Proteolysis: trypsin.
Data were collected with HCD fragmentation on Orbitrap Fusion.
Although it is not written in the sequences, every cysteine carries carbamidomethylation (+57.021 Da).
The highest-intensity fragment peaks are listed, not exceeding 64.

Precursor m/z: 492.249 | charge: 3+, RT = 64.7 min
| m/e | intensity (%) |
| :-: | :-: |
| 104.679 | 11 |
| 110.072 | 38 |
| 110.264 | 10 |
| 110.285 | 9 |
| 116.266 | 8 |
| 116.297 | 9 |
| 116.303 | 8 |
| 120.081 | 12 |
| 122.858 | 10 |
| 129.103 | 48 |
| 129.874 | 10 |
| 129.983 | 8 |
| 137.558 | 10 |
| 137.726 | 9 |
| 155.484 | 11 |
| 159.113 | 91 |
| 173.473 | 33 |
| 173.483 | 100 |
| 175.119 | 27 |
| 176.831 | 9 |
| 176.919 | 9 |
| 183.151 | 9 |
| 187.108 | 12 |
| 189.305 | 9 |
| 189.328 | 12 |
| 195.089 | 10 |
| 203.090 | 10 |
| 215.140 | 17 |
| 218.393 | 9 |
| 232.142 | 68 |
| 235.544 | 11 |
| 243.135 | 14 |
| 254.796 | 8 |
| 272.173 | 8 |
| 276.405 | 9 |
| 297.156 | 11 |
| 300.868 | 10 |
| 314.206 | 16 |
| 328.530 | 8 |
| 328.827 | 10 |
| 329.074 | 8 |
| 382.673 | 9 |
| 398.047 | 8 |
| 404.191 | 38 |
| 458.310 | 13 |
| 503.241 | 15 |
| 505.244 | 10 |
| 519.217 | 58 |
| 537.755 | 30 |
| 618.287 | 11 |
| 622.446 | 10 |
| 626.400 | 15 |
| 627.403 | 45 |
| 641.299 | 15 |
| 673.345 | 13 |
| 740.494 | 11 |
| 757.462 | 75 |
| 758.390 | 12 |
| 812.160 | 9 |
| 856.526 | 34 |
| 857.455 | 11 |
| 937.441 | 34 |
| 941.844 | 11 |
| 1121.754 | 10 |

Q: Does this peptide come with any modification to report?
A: No reportable modification.

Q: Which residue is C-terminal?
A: Residue: arginine (R).

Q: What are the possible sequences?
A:
1. SVLTHGYVVDGDGR (99%)

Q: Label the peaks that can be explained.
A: imm H (110.072) | a2 (159.113) | y1 (175.119) | b2 (187.108) | y2 (232.142) | VLT internal (314.206) | y4 (404.191) | y5 (519.217) | y10(2+) (537.755) | y6 (618.287) | b7 (758.390) | b8 (857.455) | y9 (937.441)

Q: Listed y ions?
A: y1, y2, y4, y5, y6, y9 and y10.

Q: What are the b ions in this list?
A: b2, b7 and b8.

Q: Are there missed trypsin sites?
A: The peptide contains none.

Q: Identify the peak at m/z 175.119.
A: The ion observed at m/z 175.119 is y1. It represents the last residue (R), charge 1+.